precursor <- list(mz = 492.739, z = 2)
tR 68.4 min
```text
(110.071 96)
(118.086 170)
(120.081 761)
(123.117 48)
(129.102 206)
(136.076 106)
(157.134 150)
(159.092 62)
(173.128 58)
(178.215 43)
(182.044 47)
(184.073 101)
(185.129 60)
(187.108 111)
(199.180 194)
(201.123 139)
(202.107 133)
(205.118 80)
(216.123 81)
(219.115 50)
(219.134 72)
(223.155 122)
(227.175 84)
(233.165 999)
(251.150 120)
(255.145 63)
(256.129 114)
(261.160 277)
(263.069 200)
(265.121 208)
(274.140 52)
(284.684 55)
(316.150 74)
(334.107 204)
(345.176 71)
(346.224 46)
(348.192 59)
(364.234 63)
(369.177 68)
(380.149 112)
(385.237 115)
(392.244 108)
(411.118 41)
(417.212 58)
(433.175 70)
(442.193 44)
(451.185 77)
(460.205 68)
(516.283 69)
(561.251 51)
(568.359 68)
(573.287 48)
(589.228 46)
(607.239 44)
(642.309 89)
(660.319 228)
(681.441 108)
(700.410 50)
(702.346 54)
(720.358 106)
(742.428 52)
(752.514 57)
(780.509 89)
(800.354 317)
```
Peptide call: FLSSVADM[Oxidation]V
Match probability: 99%
Other contenders: -
Chemical formula: C43H69N9O15S | Intensity explained: 51% | Cleavages seen: 6 of 8 | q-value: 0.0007
Ion assignments: 118.086 y1; 265.121 y2; 380.149 y3; 451.185 y4; 261.160 b2; 348.192 b3; 720.358 b7; 201.123 y2-CH4SO; 316.150 y3-CH4SO; 433.175 y4-H2O; 573.287 y6-CH4SO; 660.319 y7-CH4SO; 417.212 b4-H2O; 516.283 b5-H2O; 702.346 b7-H2O; 233.165 a2; 256.129 int SSV-H2O; 274.140 int SSV; 334.107 int ADM[Oxidation]; 345.176 int SSVA; 120.081 immonium F

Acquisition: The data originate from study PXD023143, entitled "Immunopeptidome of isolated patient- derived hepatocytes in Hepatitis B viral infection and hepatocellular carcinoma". Sample species: Homo sapiens. Recorded for this sample: extract: HLA-I bound peptides (immunoprecipitation). Digestion protocol: none (no protease). Instrument = Orbitrap Fusion Lumos; fragmentation = HCD.